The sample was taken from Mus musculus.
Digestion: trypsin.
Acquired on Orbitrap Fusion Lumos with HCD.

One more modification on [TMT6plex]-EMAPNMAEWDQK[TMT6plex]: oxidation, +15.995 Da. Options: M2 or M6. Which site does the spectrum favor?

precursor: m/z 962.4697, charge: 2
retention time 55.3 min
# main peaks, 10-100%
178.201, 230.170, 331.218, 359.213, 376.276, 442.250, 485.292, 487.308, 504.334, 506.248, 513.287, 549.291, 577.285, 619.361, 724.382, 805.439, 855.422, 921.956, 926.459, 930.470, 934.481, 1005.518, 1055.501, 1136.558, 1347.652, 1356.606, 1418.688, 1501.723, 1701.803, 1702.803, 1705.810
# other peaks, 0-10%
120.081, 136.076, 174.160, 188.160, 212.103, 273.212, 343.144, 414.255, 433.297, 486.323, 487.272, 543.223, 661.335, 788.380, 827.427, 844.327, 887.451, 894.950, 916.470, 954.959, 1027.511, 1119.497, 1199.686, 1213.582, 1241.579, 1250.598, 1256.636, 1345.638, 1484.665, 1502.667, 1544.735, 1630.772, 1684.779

Modification at M2 explains b2 at 506.248, y9 at 1347.652 and y10 at 1418.688; modification at M6 does not. The peptide is [TMT6plex]-EM[Oxidation]APNMAEWDQK[TMT6plex]; the site is M2.

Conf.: 99%
What each peak is:
376.28,y1 +K[TMT6plex]
504.33,y2 +Q
619.36,y3 +D
805.44,y4 +W
934.48,y5 +E
1005.52,y6 +A
1136.56,y7 +M
1250.60,y8 +N
1347.65,y9 +P
1418.69,y10 +A
359.21,b1 +[TMT6plex]-E
506.25,b2 +M[Oxidation]
577.29,b3 +A
788.38,b5 +PN
1119.50,b8 +MAE
486.32,y2-H2O
487.31,y2-NH3
916.47,y5-H2O
1501.72,y11-CH4SO
442.25,b2-CH4SO
513.29,b3-CH4SO
724.38,b5-CH4SO
855.42,b6-CH4SO
926.46,b7-CH4SO
1055.50,b8-CH4SO
1241.58,b9-CH4SO
1356.61,b10-CH4SO
1484.67,b11-CH4SO
331.22,a1
549.29,a3
930.47,prec-CH4SO²⁺
343.14,int. PNM
543.22,int. PNMAE
230.17,whole tag